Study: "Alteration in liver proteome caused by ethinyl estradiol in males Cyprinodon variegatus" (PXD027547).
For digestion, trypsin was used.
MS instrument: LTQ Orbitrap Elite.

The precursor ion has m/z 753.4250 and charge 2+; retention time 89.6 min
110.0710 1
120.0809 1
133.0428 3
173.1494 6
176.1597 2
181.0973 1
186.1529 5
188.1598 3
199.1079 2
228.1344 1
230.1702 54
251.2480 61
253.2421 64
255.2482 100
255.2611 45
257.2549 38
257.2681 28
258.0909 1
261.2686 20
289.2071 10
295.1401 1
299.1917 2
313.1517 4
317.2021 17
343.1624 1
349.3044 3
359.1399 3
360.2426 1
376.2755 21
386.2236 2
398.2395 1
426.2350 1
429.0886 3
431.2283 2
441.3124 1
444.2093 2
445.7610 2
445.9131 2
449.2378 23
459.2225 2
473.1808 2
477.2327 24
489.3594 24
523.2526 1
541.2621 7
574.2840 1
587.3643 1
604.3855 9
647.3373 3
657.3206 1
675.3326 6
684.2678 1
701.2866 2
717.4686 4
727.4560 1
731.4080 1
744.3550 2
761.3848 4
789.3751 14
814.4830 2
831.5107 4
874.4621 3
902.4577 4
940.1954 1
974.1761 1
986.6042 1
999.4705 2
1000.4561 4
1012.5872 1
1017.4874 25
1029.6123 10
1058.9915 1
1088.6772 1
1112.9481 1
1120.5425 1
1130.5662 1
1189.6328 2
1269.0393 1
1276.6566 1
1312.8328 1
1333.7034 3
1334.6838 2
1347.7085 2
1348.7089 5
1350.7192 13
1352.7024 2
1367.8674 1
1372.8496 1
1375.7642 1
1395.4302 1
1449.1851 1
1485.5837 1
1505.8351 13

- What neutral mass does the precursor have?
  1504.835 Da. Working: subtract the proton mass 1.00728 from the m/z, then multiply by 2.

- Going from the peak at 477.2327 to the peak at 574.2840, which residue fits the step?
  Gap of 97.0513 observed, consistent with residue mass 97.0528 for proline (P).

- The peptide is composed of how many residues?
  Residue count: 9.

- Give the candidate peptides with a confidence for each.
  [TMT6plex]-SC[Carbamidomethyl]PTNLDIK[TMT6plex]
P(correct): 0.99

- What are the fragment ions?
  133.0428,immonium C(cam)
230.1702,tag ion
289.2071,a1+
295.1401,internal PTN-H2O
313.1517,internal PTN
317.2021,b1+
343.1624,internal NLD
359.1399,internal C[Carbamidomethyl]PT
376.2755,y1+
426.2350,internal PTNL
444.2093,internal TNLD
449.2378,a2+
459.2225,b2-H2O+
473.1808,internal C[Carbamidomethyl]PTN
477.2327,b2+
489.3594,y2+
541.2621,internal PTNLD
574.2840,b3+
587.3643,y3-NH3+
604.3855,y3+
647.3373,a4+
657.3206,b4-H2O+
675.3326,b4+
717.4686,y4+
761.3848,a5+
789.3751,b5+
814.4830,y5-NH3+
831.5107,y5+
874.4621,a6+
902.4577,b6+
999.4705,b7-H2O+
1000.4561,b7-NH3+
1012.5872,y7-NH3+
1017.4874,b7+
1029.6123,y7+
1130.5662,b8+
1189.6328,y8+
1505.8351,prec+

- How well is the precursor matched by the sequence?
  Calculated m/z 753.4235 implies an error of +1.9 ppm.

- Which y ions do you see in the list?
  y1, y2, y3, y4, y5, y7 and y8.

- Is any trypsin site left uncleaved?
  No, none.

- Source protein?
  Dihydropyrimidine dehydrogenase [NADP(+)] (A0A3Q2ED11), residues 90 to 98.